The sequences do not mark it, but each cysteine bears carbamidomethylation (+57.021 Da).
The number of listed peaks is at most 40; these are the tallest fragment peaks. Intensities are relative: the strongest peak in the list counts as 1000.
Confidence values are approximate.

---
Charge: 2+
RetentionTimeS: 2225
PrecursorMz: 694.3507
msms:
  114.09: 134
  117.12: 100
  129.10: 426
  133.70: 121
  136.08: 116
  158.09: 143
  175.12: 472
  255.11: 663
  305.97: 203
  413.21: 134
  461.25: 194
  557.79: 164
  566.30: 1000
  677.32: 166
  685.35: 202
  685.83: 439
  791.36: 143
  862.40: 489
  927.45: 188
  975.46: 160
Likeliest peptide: [Acetyl]-VDRLANSEANTR 99%
Modified residues: acetylation on the N-terminus
Elemental formula: C55H94N20O22
Monoisotopic mass: 1386.6852 Da
Share of listed intensity explained: 68%
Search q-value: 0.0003
Protein's organism: Homo sapiens
Measured neutral mass: 1386.687 Da
Explained peaks: 175.12 -> y1, 461.25 -> y4, 677.32 -> y6, 791.36 -> y7, 862.40 -> y8, 566.30 -> y10(2+), 413.21 -> b3, 927.45 -> b8, 158.09 -> y1-NH3, 557.79 -> y10-NH3(2+), 114.09 -> a1, 685.35 -> prec-H2O(2+), 685.83 -> prec-NH3(2+)

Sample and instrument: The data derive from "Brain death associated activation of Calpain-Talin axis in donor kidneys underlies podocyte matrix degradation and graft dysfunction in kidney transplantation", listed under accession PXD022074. The biological material was derived from Homo sapiens. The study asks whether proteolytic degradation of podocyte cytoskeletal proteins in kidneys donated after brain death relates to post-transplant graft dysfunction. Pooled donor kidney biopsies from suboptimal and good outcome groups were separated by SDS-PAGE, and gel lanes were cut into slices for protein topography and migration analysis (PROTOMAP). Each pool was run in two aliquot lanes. The sample: run type: fraction series; material: kidney cortex biopsy, pooled; fraction: gel slice 18. Proteins were cut into peptides with trypsin. Instrument used: Q Exactive HF.